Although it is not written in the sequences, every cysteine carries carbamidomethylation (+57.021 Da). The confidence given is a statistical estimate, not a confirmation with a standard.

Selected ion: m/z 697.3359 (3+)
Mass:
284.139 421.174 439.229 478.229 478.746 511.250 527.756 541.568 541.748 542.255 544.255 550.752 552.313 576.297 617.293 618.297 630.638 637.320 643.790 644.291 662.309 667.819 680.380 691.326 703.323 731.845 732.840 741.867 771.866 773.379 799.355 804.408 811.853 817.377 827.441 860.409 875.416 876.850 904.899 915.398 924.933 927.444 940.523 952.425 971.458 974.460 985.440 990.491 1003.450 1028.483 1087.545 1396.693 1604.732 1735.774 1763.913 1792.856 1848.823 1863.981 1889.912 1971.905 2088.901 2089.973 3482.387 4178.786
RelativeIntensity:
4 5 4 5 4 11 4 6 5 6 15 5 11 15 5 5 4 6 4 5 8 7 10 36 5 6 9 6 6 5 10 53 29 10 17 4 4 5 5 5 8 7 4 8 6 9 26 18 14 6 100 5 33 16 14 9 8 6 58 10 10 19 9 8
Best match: EAPDKFEWPWIDVESNK
Match confidence: confident, 99%
PTMs: none
Molecular formula: C97H136N22O30
Calculated monoisotopic mass: 2088.9793 Da
Precursor mass error: +3.2 ppm
Explained intensity: 49%
Backbone bonds with an ion: 8 of 16
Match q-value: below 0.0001
Precursor neutral mass: 2088.986 Da
Labelled peaks: {"284.139": "internal-WP", "541.748": "b9-H2O++", "550.752": "b9++", "576.297": "y5", "617.293": "internal-PDKFE", "630.638": "y15+++", "637.320": "y10++", "643.790": "b10++", "644.291": "b10++ isotope", "691.326": "y6", "799.355": "b7-H2O", "804.408": "y7", "817.377": "b7", "985.440": "b8-H2O", "990.491": "y8", "1003.450": "b8", "1087.545": "y9", "1792.856": "y14", "1889.912": "y15"}

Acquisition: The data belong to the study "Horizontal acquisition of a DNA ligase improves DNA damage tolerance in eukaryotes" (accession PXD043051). Sample source (organism): Adineta vaga. Conditions of this sample: material: whole animal soluble protein extract. Cleavage enzyme: trypsin. Spectra were acquired on timsTOF Pro.